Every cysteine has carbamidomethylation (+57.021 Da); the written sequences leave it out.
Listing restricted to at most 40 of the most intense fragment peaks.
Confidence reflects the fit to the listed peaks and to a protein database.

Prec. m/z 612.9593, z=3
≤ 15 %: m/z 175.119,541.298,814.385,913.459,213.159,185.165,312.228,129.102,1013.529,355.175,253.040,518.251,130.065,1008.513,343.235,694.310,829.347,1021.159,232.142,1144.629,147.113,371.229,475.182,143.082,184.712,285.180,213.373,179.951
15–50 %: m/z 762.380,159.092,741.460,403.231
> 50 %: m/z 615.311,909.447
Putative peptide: MDDLPAWVFFPDVER (99%)
Mods: none
Monoisotopic mass: 1835.8553 Da
Mass error: +0.4 ppm
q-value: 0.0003
Order not fixed by the main ion series: M1-L4, P5-W7, V13-E14
Peaks accounted for: 159.09: immonium W | 175.12: y1 | 355.18: int(PAW) | 403.23: y3 | 475.18: b4 | 518.25: y4 | 615.31: y5 | 762.38: y6 | 829.35: b7 | 909.45: y7 | 1008.51: y8

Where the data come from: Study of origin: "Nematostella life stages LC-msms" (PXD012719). The sample was sourced from Nematostella vectensis. Enzyme used for proteolysis: trypsin. The instrument in this experiment was Q Exactive. Multiply charged fragments may be listed at their singly charged m/z, since the data were charge-deconvoluted.